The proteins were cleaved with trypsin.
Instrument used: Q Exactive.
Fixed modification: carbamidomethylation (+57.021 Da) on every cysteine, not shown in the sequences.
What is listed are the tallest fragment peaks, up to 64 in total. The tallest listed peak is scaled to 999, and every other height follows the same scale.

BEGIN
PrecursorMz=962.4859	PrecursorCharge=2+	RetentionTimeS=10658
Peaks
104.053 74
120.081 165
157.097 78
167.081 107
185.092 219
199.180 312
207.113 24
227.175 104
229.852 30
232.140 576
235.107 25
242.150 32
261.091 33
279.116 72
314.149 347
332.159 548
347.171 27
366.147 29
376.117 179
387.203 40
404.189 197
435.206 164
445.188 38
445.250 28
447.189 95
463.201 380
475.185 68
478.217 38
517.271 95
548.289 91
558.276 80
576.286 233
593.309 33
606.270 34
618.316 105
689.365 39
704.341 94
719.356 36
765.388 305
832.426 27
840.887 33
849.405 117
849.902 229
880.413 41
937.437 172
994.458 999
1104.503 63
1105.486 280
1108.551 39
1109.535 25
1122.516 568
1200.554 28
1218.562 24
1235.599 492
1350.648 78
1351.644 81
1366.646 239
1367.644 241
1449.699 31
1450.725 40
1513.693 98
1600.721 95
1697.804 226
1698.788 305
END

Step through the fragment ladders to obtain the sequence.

A neutral mass of 1922.957 Da follows from the precursor at m/z 962.4859 with charge 2+.

We read the y series from the C-terminus, starting from water plus a proton (19.018):
y2 232.140: +213.122 = a gap that may be G + R, or N + V (this step gives no order)
y3 347.171: +115.031 = D
y4 404.189: +57.018 = G
y5 517.271: +113.082 = L/I
y6 618.316: +101.045 = T
y7 765.388: +147.072 = F
y8 880.413: +115.025 = D
y9 937.437: +57.024 = G
y10 994.458: +57.021 = G
y11 1122.516: +128.058 = Q
y12 1235.599: +113.083 = L/I
y13 1366.646: +131.047 = M
y? 1697.804: +331.158 = unidentified residues
The last y ion falls 226.16 short of MH+, which corresponds to a gap consistent with L/I + L/I

Series: b; read from: N-terminus; start: a proton (1.007):
b2 227.175: +226.168 = a gap consistent with L/I + L/I
b? 689.365: +462.190 = unidentified residues

These singly charged ions give only part of the sequence: <gap 226.168><gap 331.158>MLQGGDFTLGD<gap 213.122>. L stands for leucine or isoleucine, which have the same mass.

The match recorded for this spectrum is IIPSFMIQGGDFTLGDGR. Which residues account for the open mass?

II weighs 226.168, for the gap of 226.168.
PSF weighs 331.153, for the gap of 331.158.
GR weighs 213.123, for the gap of 213.122.
Whole peptide: calculated 1922.956 Da, measured 1922.957.

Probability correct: 0.99
Matched peaks: 104.053 = immonium M, 120.081 = immonium F, 157.097 = PS-CO internal, 167.081 = PS-H2O internal, 185.092 = PS internal, 199.180 = a2, 207.113 = SF-CO internal, 227.175 = b2, 232.140 = y2, 235.107 = SF internal, 242.150 = IQ internal, 279.116 = FM internal, 314.149 = PSF-H2O internal, 332.159 = PSF internal, 347.171 = y3, 366.147 = SFM internal, 404.189 = y4, 463.201 = PSFM internal, 517.271 = y5, 576.286 = PSFMI internal, 618.316 = y6, 689.365 = b6, 704.341 = PSFMIQ internal, 765.388 = y7, 840.887 = y16-NH3^2, 849.405 = y16^2, 849.902 = y16^2 isotope, 880.413 = y8, 937.437 = y9, 994.458 = y10, 1104.503 = y11-H2O, 1105.486 = y11-NH3, 1122.516 = y11, 1218.562 = y12-NH3, 1235.599 = y12, 1366.646 = y13, 1367.644 = y13 isotope, 1513.693 = y14, 1697.804 = y16